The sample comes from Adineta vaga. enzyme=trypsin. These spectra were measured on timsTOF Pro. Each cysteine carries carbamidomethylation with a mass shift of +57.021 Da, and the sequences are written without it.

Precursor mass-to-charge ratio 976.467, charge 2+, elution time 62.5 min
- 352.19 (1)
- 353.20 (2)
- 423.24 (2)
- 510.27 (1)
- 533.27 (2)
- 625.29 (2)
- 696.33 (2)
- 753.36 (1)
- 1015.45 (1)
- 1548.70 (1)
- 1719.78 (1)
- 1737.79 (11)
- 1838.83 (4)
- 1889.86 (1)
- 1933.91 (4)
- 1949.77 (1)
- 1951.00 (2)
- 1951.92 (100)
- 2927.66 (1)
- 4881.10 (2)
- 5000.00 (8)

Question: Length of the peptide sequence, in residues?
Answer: It contains 16 residues.

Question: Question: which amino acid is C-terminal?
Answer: Residue: lysine (K).

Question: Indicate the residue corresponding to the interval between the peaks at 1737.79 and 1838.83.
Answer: The residue mass of threonine (T) is 101.05, which matches the gap of 101.04.

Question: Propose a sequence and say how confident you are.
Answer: ITHASDQFDQLYEWAK (0.99)

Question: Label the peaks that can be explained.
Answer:
b3	352.19
b4	423.24
b5	510.27
y4	533.27
b6	625.29
y5	696.33
b7	753.36
b9	1015.45
b13	1548.70
y14-H2O	1719.78
y14	1737.79
y15	1838.83
precursor	1951.92

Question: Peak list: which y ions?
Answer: y4, y5, y14 and y15.

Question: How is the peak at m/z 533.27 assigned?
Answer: You are looking at y4 at m/z 533.27, which corresponds to the last 4 residues (EWAK), charge 1+.

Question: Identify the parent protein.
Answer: glutamine--tRNA ligase (XAT740_LOCUS16948, A0A814M9M8, Adineta ricciae), residues 340 to 355; the same sequence is also encoded elsewhere (other genes: 9).